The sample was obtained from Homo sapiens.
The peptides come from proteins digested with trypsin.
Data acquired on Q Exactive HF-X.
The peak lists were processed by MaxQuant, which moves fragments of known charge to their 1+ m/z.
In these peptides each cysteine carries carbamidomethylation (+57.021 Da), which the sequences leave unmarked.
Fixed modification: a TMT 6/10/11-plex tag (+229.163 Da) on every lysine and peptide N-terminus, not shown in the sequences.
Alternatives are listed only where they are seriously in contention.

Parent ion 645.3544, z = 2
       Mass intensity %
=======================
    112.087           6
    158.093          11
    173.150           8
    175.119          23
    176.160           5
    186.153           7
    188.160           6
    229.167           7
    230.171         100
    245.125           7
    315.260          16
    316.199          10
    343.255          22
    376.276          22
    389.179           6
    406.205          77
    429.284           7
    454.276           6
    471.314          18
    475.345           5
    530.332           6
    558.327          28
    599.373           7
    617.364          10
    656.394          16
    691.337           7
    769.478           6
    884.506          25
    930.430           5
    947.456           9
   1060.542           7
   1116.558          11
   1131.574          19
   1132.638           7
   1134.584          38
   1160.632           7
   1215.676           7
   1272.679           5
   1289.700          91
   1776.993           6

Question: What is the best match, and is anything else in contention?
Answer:
1. LQQGLDSGSR (very high, 99%)

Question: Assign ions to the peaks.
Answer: 175.12 [y1], 406.21 [y4], 691.34 [y7], 947.46 [y9], 343.26 [b1], 471.31 [b2], 599.37 [b3], 656.39 [b4], 769.48 [b5], 884.51 [b6], 158.09 [y1-NH3], 245.13 [y2-NH3], 389.18 [y4-NH3], 930.43 [y9-NH3], 315.26 [a1], 1289.70 [parent], 112.09 [imm. R-NH3], 230.17 [intact tag]

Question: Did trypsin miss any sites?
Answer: No site was missed.

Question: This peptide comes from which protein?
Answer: Histone-lysine N-methyltransferase KMT5C (KMT5C, Q86Y97), residues 268 to 277.